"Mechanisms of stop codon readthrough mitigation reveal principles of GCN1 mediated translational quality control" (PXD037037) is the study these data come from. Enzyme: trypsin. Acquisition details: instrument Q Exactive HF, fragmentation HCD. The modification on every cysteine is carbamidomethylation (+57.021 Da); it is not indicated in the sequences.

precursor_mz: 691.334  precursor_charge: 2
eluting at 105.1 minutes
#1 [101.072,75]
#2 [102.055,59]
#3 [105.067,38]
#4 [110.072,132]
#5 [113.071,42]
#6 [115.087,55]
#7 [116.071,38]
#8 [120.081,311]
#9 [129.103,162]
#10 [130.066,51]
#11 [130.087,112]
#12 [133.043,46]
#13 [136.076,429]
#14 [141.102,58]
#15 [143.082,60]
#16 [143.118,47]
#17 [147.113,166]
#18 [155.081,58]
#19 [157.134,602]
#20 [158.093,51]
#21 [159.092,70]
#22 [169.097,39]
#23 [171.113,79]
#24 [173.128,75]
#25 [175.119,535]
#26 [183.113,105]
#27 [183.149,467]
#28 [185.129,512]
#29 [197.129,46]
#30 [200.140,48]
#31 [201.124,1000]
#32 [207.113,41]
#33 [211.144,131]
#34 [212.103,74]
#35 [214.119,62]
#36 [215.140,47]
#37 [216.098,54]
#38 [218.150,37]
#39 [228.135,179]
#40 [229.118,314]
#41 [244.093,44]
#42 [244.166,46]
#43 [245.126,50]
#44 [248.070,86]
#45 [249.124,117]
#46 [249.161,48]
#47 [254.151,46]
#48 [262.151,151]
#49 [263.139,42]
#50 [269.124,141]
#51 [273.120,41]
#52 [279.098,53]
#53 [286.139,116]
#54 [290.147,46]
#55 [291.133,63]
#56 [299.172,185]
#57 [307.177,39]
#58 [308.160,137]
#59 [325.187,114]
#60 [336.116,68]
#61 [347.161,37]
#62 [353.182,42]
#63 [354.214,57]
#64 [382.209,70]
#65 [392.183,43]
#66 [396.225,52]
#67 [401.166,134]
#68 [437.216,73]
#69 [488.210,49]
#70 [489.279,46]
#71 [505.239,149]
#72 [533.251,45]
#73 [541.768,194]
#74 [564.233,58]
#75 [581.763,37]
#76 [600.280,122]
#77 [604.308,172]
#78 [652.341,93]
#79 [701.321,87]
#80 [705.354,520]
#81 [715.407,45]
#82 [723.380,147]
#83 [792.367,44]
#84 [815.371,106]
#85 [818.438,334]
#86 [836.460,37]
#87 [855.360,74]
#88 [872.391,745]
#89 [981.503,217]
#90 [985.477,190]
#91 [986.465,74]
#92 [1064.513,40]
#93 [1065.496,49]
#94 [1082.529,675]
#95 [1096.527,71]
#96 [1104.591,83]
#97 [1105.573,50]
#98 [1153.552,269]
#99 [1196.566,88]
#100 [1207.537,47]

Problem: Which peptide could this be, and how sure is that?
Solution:
* DLGDYLTVNESR (99%)

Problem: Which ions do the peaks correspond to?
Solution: 201.124: a2, 175.119: y1, 705.354: y6, 136.076: Imm-Y, 818.438: y7, 229.118: b2, 1153.552: y10, 981.503: y8, 604.308: y5, 262.151: y2, 505.239: y4, 401.166: b4, 286.139: b3, 1096.527: y9, 102.055: Imm-E, 564.233: b5, 158.093: y1-NH3, 245.126: y2-NH3, 488.210: y4-NH3, 1207.537: b11, 392.183: internal DYL, 353.182: y6++

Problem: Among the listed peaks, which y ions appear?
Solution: y1, y2, y4, y5, y6, y7, y8, y9 and y10.

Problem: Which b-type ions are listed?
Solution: b2, b3, b4, b5 and b11.

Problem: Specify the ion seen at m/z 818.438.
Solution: That peak, m/z 818.438, is y7: the last 7 residues (LTVNESR), charge 1+.

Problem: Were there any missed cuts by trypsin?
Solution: Count: 0.